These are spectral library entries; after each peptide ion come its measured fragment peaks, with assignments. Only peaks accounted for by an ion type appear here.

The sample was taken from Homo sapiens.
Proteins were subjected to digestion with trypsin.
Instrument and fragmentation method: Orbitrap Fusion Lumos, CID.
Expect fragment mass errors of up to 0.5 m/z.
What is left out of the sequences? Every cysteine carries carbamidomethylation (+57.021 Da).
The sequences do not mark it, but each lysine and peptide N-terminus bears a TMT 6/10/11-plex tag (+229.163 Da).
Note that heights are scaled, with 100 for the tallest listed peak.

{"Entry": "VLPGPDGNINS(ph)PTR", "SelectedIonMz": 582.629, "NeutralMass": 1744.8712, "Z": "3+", "ions": {"373.2": [16, "y3+"],"384.1": [12, "y6++"],"433.4": [17, "b7++"],"442.2": [100, "b2+"],"443.3": [20, "b2+ isotope"],"469.9": [30, "y8++"],"540.2": [26, "y4+"],"556.1": [20, "y5-H3PO4+"],"575.6": [14, "y10++"],"576.7": [23, "precursor-H2O+++"],"637.2": [12, "y5-NH3+"],"654.3": [84, "y5+"],"767.2": [17, "y6+"],"808.4": [13, "b6+"],"979.3": [23, "b8+"],"980.4": [17, "b8+ isotope"]}}
Chance of being right: 95%